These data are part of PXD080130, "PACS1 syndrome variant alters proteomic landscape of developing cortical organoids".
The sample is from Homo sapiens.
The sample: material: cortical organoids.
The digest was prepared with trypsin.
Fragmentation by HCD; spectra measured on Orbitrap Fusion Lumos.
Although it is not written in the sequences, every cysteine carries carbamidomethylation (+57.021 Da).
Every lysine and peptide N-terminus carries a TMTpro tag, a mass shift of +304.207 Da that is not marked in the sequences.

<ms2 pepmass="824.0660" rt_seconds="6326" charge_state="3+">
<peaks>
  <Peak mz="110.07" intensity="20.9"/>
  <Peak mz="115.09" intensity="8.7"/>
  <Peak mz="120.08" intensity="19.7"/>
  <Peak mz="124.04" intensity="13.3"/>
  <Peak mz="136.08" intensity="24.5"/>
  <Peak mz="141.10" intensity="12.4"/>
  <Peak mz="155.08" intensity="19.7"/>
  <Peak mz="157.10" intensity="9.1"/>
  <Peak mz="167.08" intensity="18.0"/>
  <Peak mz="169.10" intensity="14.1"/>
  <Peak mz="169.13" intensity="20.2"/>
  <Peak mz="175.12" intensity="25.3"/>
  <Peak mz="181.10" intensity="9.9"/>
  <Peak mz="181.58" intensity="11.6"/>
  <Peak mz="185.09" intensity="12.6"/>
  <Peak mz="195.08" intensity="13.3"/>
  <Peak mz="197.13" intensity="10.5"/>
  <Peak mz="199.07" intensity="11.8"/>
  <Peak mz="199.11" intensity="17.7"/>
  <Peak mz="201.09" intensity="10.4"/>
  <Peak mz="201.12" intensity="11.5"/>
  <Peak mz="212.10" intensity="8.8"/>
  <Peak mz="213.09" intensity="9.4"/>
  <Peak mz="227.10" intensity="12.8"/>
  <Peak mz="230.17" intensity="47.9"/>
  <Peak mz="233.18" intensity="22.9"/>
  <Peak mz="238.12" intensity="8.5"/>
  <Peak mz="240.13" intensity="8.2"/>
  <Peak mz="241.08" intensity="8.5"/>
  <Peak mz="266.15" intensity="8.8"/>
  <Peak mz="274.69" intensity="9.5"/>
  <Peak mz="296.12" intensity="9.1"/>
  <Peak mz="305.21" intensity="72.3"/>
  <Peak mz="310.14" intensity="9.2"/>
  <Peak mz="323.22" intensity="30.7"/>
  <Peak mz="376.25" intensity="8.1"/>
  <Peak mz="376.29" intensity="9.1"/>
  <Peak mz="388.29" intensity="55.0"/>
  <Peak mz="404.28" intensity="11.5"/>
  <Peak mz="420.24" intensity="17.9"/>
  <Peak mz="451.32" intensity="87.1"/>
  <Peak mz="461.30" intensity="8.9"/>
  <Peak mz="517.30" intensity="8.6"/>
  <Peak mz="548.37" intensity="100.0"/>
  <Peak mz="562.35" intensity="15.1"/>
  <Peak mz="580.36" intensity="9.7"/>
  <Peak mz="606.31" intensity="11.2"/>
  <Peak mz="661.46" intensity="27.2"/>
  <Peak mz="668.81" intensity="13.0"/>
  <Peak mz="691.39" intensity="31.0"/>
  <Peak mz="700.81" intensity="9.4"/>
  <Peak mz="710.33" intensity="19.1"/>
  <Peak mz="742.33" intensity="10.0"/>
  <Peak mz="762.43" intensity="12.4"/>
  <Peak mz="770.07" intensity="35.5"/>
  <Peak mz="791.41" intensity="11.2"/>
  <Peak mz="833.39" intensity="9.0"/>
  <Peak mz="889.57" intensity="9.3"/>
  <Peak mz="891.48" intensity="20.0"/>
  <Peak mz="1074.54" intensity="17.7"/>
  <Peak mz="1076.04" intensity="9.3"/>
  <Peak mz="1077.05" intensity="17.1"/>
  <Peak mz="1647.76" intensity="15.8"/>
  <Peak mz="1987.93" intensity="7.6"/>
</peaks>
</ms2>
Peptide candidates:
1. DGEM[Oxidation]DRNFDT[Phospho]LDLPK [confident]
Calculated monoisotopic mass: 2469.1744 Da | Bond coverage: 7 of 14 | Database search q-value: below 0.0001 | Precursor neutral mass: 2469.176 Da | Order not shown by the fragments: G2-E3, M4-D9, L11-D12
Assigned peaks: y2 = 548.37; y1 = 451.32; tag ion = 305.21; y3 = 661.46; imm(F) = 120.08; b1 = 420.24; b3 = 606.31; p-H3PO4 3+ = 791.41; b10-H3PO4 2+ = 742.33; y2 2+ = 274.69; b9 2+ = 700.81; y5 = 889.57